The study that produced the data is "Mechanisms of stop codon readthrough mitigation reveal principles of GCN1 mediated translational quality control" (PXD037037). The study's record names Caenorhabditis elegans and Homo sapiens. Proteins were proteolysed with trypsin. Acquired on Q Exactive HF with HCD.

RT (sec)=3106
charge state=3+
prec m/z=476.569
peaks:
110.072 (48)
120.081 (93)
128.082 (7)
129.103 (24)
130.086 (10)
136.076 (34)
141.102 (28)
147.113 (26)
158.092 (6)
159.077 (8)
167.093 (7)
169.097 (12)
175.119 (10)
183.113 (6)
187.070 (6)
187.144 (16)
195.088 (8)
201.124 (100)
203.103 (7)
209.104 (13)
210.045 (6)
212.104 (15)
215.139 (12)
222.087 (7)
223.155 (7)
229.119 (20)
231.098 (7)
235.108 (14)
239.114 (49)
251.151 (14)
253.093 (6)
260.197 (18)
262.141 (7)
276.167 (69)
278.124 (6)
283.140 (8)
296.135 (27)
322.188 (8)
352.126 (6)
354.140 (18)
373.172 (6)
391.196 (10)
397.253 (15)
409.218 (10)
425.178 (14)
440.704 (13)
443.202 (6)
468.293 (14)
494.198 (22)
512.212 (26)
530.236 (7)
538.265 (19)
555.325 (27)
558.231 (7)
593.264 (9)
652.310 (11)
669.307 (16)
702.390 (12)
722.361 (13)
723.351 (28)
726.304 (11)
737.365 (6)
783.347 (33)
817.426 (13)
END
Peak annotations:
147.113	y1 +K
260.197	y2 +L
397.253	y3 +H
468.293	y4 +A
555.325	y5 +S
702.390	y6 +F
817.426	y7 +D
409.218	y7²⁺
239.114	b2 +TH
354.140	b3 +D
425.178	b4 +A
512.212	b5 +S
726.304	b7 +VD
129.103	y1-H2O
130.086	y1-NH3
494.198	b5-H2O
593.264	b6-H2O
278.124	SAH-H2O internal
296.135	SAH internal
322.188	AHL internal
373.172	DASV internal
443.202	FSAH internal
110.072	H immonium
120.081	F immonium
Shortlist:
1. THDASVDFSAHLK - 99%
PTMs: none
Calculated monoisotopic mass: 1426.6841 Da
Explained intensity: 45%
Backbone bonds with an ion: 11 of 12
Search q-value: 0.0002
Precursor neutral mass: 1426.685 Da
Residues the ladder does not order: T1-H2